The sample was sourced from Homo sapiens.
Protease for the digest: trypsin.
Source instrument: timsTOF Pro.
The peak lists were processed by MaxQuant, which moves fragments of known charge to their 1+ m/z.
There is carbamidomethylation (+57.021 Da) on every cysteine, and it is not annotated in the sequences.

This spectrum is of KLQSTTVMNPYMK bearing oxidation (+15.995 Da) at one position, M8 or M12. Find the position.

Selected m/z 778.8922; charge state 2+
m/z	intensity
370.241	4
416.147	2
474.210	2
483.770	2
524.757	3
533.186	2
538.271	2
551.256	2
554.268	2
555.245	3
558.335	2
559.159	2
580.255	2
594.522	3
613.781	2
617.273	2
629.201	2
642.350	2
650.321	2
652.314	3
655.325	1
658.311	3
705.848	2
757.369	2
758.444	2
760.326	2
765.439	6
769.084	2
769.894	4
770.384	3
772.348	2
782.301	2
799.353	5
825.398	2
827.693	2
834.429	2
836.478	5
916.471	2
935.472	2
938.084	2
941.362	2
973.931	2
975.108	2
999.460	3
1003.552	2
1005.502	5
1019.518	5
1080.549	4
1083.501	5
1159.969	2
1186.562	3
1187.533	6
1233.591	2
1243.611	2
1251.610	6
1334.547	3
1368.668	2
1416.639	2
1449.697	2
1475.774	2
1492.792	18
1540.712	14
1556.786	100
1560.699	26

The site turns out to be M8: KLQSTTVM[Oxidation]NPYMK. Checked against y4 at 538.271, y5 at 652.314 and b9 at 1019.518: M8 fits, no fit for M12.

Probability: 99%
Fragment annotation:
538.27 → y4
652.31 → y5
799.35 → y6
999.46 → y8
1187.53 → y10
658.31 → y11 2+
370.24 → b3
558.34 → b5
758.44 → b7
1019.52 → b9
705.85 → b12 2+
935.47 → y8-CH4SO
1083.50 → y9-NH3
1251.61 → y11-CH4SO
642.35 → b6-NH3
769.89 → parent-H2O 2+
770.38 → parent-NH3 2+
1556.79 → parent